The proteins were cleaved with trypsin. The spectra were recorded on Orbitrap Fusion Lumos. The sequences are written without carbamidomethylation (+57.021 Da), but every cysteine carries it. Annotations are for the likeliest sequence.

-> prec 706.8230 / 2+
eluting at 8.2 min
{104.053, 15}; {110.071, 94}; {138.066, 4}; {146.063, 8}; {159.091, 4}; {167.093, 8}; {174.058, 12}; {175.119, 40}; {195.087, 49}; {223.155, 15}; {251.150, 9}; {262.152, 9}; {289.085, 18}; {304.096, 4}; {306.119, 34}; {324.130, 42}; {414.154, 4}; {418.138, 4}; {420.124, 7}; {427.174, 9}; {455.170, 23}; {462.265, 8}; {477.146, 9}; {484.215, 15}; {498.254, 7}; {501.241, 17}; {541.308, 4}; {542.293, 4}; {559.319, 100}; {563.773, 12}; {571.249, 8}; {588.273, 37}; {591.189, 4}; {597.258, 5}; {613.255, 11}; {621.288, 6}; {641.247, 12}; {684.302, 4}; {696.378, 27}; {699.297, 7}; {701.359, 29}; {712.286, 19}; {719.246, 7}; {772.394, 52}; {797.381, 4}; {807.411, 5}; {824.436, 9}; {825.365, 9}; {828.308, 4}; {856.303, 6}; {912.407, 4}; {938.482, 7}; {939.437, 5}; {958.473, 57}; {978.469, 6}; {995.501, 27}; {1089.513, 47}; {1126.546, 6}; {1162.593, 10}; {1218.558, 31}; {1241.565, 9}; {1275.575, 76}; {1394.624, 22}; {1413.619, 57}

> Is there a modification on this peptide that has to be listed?
No, nothing to report.

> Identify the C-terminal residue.
R, arginine.

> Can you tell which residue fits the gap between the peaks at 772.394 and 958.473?
The gap comes to 186.079. The residue that fits is tryptophan (W), residue mass 186.079.

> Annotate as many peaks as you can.
104.053 is imm. M, 110.071 is imm. H, 159.091 is imm. W, 167.093 is a2, 175.119 is y1, 195.087 is b2, 306.119 is b3-H2O, 324.130 is b3, 427.174 is a4, 455.170 is b4, 484.215 is y4-NH3, 501.241 is y4, 571.249 is y5-NH3, 588.273 is y5, 613.255 is a5, 641.247 is b5, 701.359 is y6, 712.286 is b6, 772.394 is y7, 797.381 is a7, 825.365 is b7, 912.407 is b8, 958.473 is y8, 1089.513 is y9, 1218.558 is y10, 1275.575 is y11

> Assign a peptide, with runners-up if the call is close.
HGEMWAISPNDR (99%)

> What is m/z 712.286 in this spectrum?
The peak at m/z 712.286 is the ion b6, which here means the first 6 residues (HGEMWA), charge 1+.